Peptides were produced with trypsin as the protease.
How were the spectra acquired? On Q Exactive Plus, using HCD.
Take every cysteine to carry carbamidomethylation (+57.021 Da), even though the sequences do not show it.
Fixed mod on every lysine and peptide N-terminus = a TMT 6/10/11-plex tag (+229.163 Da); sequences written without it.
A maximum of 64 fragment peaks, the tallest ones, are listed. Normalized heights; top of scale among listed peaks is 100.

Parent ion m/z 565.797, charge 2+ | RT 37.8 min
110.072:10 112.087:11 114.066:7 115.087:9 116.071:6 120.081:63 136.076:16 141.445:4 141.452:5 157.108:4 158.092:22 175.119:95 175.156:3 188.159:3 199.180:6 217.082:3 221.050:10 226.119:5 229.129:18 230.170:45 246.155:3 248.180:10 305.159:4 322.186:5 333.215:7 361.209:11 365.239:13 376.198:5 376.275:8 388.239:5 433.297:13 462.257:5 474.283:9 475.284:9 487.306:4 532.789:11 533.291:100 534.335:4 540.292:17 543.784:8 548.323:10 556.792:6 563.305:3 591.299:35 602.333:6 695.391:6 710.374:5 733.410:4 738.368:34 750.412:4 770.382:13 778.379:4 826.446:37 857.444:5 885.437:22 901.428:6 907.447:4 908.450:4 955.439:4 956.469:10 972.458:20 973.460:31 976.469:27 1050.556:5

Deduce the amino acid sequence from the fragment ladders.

Precursor at m/z 565.797 and 2+, hence neutral mass 1129.579 Da.

y series (read from the C-terminus; start 19.018, water plus a proton):
y1 175.119: +156.101 = R
y2 246.155: +71.036 = A
y4 540.292: +294.137 = possibly F + F
y6 770.382: +230.090 = a mass that would fit E + T, or M + V
Going from the last y ion to the whole peptide (MH+): 360.20 = M with the terminal +229.16

b ions read from the N-terminal end; the starting point is a proton (1.007):
b1 361.209: +360.202 = M with the terminal +229.16
b2 462.257: +101.048 = T
b3 591.299: +129.042 = E
b4 738.368: +147.069 = F
b5 885.437: +147.069 = F
b6 956.469: +71.032 = A
Gap from the last b ion to MH+ - H2O: 156.11 = R

The matched peptide is MTEFFAR, calculated mass 1129.579 Da.

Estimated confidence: 0.99
Peak labels: 112.087: immonium R-NH3 | 120.081: immonium F | 157.108: y1-H2O | 158.092: y1-NH3 | 175.119: y1 | 229.129: y2-NH3 | 230.170: whole tag | 246.155: y2 | 333.215: a1 | 361.209: b1 | 376.198: y3-NH3 | 462.257: b2 | 540.292: y4 | 556.792: prec-H2O^2 | 563.305: a3 | 591.299: b3 | 710.374: a4 | 738.368: b4 | 770.382: y6 | 857.444: a5 | 885.437: b5 | 956.469: b6